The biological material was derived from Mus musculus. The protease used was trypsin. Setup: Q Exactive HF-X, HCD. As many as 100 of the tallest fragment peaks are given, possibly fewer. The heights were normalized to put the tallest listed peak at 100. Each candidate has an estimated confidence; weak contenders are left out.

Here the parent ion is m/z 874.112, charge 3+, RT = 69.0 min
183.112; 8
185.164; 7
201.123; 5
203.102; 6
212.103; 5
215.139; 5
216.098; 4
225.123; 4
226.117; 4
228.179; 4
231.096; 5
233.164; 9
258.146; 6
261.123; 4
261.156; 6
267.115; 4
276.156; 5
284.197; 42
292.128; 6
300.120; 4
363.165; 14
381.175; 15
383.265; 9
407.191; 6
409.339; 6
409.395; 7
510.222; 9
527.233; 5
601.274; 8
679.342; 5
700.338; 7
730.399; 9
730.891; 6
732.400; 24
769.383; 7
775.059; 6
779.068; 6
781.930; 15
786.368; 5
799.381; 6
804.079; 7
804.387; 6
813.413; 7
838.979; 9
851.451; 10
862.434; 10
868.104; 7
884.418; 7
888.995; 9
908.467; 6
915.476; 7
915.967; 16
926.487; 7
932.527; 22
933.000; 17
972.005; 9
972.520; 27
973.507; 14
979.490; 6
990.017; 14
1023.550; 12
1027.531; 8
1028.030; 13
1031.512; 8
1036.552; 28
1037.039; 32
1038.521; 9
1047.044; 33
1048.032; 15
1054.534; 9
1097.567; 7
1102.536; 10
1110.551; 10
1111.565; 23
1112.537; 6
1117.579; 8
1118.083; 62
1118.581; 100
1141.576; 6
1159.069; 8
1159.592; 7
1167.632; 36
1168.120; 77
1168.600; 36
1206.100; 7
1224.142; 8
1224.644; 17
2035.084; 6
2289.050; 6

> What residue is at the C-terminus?
K = lysine.

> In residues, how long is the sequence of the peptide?
Residues: 23.

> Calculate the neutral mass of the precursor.
The calculation (m/z − 1.00728) × 3 returns 2619.314 Da.

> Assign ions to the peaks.
276.16 [y2 +EK], 407.19 [y3 +M], 601.27 [y5 +GH], 700.34 [y6 +V], 813.41 [y7 +L], 1023.55 [y9 +PL], 732.40 [y12²⁺ +HRF], 781.93 [y13²⁺ +V], 889.00 [y15²⁺ +TL], 932.53 [y16²⁺ +S], 990.02 [y17²⁺ +D], 1047.04 [y18²⁺ +N], 1111.57 [y19²⁺ +E], 775.06 [y20³⁺ +T], 799.38 [b14²⁺], 258.15 [y2-H2O], 527.23 [y4-NH3], 1038.52 [y18-NH3²⁺], 381.18 [b4-H2O], 510.22 [b5-H2O], 183.11 [a2], 868.10 [precursor-H2O³⁺], 383.27 [int(LLVG)]

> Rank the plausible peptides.
1) (pyro)-QVSTENDSTLVHRFPLLVGHMEK	99%